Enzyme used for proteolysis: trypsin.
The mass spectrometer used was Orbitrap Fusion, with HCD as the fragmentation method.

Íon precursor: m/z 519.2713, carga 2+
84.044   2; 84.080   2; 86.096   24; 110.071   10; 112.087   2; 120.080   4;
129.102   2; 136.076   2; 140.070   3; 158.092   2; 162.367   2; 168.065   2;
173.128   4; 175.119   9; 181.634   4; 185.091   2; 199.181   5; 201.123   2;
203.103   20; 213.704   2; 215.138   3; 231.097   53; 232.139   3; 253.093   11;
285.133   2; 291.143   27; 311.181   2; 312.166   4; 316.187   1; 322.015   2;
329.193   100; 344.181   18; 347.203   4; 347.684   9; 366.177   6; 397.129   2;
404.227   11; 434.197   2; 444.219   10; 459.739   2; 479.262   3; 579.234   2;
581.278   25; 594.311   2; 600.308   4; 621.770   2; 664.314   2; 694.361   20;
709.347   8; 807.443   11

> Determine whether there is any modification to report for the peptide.
No modifications to list.

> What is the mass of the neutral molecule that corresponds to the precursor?
1036.528 Da = 2 × (m/z − 1.00728).

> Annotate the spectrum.
175.119 (y_1 +R) | 232.139 (y_2 +G) | 329.193 (y_3 +P) | 444.219 (y_4 +D) | 581.278 (y_5 +H) | 291.143 (y_5^2) | 694.361 (y_6 +I) | 347.684 (y_6^2) | 807.443 (y_7 +I) | 404.227 (y_7^2) | 231.097 (b_2 +TE) | 344.181 (b_3 +I) | 709.347 (b_6 +IHD) | 158.092 (y_1-NH3) | 311.181 (y_3-H2O) | 312.166 (y_3-NH3) | 459.739 (y_8-H2O^2) | 203.103 (a_2) | 316.187 (a_3) | 253.093 (int. HD) | 366.177 (int. IHD) | 479.262 (int. IIHD) | 84.044 (Imm-E-H2O) | 86.096 (Imm-L/I) | 110.071 (Imm-H) | 112.087 (Imm-R-NH3)

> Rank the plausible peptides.
TEIIHDPGR (prob. 99%)

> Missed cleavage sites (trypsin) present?
None.

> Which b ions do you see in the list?
b2, b3 and b6.